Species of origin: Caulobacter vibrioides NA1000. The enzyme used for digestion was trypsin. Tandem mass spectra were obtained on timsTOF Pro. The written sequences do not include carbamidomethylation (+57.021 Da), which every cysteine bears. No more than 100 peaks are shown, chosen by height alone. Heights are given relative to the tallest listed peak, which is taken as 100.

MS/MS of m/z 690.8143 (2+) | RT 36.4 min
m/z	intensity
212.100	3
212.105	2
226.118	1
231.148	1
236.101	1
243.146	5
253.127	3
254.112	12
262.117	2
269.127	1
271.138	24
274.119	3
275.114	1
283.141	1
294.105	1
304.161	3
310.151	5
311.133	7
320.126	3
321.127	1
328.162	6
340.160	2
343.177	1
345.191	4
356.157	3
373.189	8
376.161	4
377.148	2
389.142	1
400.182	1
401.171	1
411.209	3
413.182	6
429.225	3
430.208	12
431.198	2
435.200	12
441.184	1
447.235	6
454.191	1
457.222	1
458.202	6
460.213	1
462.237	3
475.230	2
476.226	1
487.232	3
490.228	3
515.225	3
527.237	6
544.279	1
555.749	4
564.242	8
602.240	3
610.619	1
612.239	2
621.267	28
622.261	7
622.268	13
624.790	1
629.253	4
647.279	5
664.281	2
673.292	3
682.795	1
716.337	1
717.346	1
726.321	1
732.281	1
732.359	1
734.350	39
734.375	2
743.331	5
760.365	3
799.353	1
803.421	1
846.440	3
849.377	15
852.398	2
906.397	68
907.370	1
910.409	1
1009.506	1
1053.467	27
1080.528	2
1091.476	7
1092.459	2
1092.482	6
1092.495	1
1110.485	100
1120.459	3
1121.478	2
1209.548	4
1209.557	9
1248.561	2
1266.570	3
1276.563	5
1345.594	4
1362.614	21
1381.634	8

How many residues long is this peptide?
Number of residues: 13.

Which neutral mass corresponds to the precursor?
In daltons, 1379.614, from (m/z − 1.00728) × 2.

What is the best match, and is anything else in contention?
NGVGFGDLGEMER
Posterior probability: 99%
Alternative assignments: -

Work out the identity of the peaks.
243.146 is a3, 253.127 is b3-H2O, 254.112 is b3-NH3, 262.117 is int GFG, 271.138 is b3, 304.161 is y2, 310.151 is b4-H2O, 311.133 is b4-NH3, 320.126 is int FGD, 321.127 is int FGD 13C, 328.162 is b4, 377.148 is int GFGD, 431.198 is int LGEM, 435.200 is y3, 447.235 is a5, 457.222 is b5-H2O, 458.202 is b5-NH3, 475.230 is b5, 515.225 is b6-NH3, 527.237 is y9++, 555.749 is y10++, 564.242 is y4, 621.267 is y5, 622.268 is y5 13C, 624.790 is y12-H2O++, 647.279 is b7, 716.337 is y6-H2O, 717.346 is y6-H2O 13C, 734.350 is y6, 743.331 is b8-NH3, 760.365 is b8, 849.377 is y7, 906.397 is y8, 1053.467 is y9, 1110.485 is y10, 1209.557 is y11, 1248.561 is y12-H2O, 1266.570 is y12